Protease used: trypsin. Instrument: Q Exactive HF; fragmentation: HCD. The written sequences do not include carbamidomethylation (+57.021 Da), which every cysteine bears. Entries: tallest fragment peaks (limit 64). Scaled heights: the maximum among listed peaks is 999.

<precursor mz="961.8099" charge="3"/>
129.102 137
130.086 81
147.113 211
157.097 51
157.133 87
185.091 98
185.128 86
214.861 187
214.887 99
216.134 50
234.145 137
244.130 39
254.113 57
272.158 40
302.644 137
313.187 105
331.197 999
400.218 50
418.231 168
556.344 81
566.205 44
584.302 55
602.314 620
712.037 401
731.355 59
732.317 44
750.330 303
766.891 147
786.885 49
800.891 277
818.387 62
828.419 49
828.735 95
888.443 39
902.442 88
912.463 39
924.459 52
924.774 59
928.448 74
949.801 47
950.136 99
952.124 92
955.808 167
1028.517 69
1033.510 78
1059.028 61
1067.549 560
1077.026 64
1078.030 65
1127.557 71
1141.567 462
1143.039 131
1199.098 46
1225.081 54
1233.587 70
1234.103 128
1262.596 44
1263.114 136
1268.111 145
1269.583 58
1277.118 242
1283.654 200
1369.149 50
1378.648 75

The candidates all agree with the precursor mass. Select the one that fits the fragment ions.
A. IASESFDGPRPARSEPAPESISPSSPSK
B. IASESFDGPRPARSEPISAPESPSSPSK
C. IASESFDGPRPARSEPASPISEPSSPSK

IASESFDGPRPARSEPASPISEPSSPSK (C).

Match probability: 99%
Fragment matches: 129.102 (y1-H2O), 130.086 (y1-NH3), 147.113 (y1), 157.097 (y3-H2O++), 157.133 (a2), 185.091 (internal SP), 185.128 (b2), 216.134 (y2-H2O), 234.145 (y2), 244.130 (y5-H2O++), 272.158 (b3), 313.187 (y3-H2O), 331.197 (y3), 400.218 (y4-H2O), 418.231 (y4), 584.302 (y6-H2O), 602.314 (y6), 731.355 (y7), 732.317 (b7-H2O), 750.330 (b7), 800.891 (b15++), 818.387 (y8), 828.419 (y16++), 912.463 (y18++), 928.448 (b18++), 955.808 (precursor-H2O+++), 1028.517 (y10), 1033.510 (b20++), 1059.028 (y21-NH3++), 1067.549 (y21++), 1077.026 (b21++), 1141.567 (b22++), 1225.081 (b24-NH3++), 1233.587 (b24++), 1268.111 (b25-H2O++), 1277.118 (b25++), 1283.654 (y13), 1369.149 (b27++)